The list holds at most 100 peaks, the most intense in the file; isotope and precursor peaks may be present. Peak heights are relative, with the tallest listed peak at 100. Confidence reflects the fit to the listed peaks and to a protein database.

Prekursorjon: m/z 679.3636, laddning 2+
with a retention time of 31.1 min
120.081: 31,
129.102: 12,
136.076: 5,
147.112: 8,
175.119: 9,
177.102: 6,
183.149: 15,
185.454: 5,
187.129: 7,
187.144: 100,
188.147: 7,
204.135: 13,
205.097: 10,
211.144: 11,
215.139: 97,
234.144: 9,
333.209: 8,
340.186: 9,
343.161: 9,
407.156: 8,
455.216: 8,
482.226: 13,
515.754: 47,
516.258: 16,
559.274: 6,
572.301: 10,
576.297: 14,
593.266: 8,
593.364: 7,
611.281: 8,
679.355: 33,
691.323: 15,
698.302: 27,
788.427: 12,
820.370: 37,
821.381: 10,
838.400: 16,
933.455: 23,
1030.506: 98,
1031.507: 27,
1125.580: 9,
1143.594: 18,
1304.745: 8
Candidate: TILPLEDQDVSK
Confidence in the match: 99%
Alternative assignments: n/a
Modifications: none | Chemical formula: C59H100N14O22 | Calculated monoisotopic mass: 1356.7137 Da | Precursor error: -0.7 ppm | Intensity explained: 75% | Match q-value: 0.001 | Observed mass: 1356.713 Da | Residues whose order the peaks leave open: T1-I2, Q8-D9
Matched peaks:
147.11,y1
234.14,y2
333.21,y3
576.30,y5
691.32,y6
820.37,y7
933.46,y8
1030.51,y9
515.75,y9²⁺
1143.59,y10
572.30,y10²⁺
215.14,b2
129.10,y1-H2O
559.27,y5-NH3
1125.58,y10-H2O
187.14,a2
183.15,int(LP-CO)
211.14,int(LP)
340.19,int(PLE)
343.16,int(QDV)
455.22,int(PLED)
698.30,int(PLEDQD)
188.15,a2 iso1
516.26,y9²⁺ iso1
1031.51,y9 iso1

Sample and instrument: Cleavage enzyme: trypsin. Measured on Q Exactive HF (HCD).